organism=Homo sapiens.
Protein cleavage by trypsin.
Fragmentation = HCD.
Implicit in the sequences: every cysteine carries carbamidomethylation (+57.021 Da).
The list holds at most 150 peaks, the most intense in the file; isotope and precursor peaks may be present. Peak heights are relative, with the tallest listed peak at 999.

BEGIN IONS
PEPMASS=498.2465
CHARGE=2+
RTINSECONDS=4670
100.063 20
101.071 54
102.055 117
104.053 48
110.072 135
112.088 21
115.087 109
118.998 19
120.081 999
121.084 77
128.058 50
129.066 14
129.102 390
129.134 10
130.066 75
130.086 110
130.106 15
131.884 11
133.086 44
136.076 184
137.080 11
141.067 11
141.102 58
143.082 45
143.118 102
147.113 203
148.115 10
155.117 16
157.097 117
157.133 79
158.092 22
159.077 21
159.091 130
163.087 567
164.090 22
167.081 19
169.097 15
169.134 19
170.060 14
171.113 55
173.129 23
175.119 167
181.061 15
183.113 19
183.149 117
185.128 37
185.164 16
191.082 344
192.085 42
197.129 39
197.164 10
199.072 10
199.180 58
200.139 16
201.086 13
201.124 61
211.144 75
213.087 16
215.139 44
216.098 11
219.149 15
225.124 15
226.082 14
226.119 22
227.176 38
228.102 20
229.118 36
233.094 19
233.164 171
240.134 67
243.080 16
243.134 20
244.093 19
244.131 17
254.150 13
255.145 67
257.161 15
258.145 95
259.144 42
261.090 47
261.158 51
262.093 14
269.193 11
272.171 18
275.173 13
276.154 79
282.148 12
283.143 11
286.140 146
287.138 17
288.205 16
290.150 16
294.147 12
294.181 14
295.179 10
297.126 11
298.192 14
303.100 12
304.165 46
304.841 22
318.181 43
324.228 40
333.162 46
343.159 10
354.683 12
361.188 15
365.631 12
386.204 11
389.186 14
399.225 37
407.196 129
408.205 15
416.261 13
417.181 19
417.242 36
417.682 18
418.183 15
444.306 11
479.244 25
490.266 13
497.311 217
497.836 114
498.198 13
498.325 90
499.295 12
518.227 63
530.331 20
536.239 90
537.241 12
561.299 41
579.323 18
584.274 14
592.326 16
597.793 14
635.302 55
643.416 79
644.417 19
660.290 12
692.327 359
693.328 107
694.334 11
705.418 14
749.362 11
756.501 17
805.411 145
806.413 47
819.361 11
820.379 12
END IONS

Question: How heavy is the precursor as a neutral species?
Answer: The expression (m/z − 1.00728) × 2 evaluates to 994.478 Da.

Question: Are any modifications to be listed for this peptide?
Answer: Yes, modified as follows: carbamylation on the N-terminus.

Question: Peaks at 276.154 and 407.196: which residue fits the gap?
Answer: That is a gap of 131.042, so it matches methionine (M) (residue mass 131.040).

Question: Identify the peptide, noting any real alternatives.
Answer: [Carbamyl]-FLGVEMEK
Posterior probability: 99%

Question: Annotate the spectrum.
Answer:
  102.055 immonium E
  104.053 immonium M
  120.081 immonium F
  121.084 immonium F iso1
  129.102 y1-18
  130.086 y1-17
  143.118 int(LG-28)
  147.113 y1
  148.115 y1 iso1
  157.097 int(GV)
  163.087 a1
  164.090 a1 iso1
  171.113 int(LG)
  191.082 b1
  192.085 b1 iso1
  201.124 int(VE-28)
  229.118 int(VE)
  233.094 int(EM-28)
  243.080 int(EM-18)
  258.145 y2-18
  261.090 int(EM)
  262.093 int(EM) iso1
  276.154 y2
  286.140 int(GVE)
  304.165 b2
  361.188 b3
  389.186 y3-18
  399.225 int(LGVE)
  407.196 y3
  417.181 int(GVEM)
  518.227 y4-18
  536.239 y4
  537.241 y4 iso1
  635.302 y5
  692.327 y6
  693.328 y6 iso1
  694.334 y6 iso2
  805.411 y7
  806.413 y7 iso1

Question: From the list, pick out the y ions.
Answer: y1, y2, y3, y4, y5, y6 and y7.

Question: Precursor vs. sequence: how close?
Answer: Error in ppm: -0.9 (calculated m/z 498.2470).

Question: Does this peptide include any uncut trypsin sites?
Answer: Zero.

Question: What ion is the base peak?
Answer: The peak at m/z 120.081 is the ion immonium F, which here means the immonium ion of phenylalanine.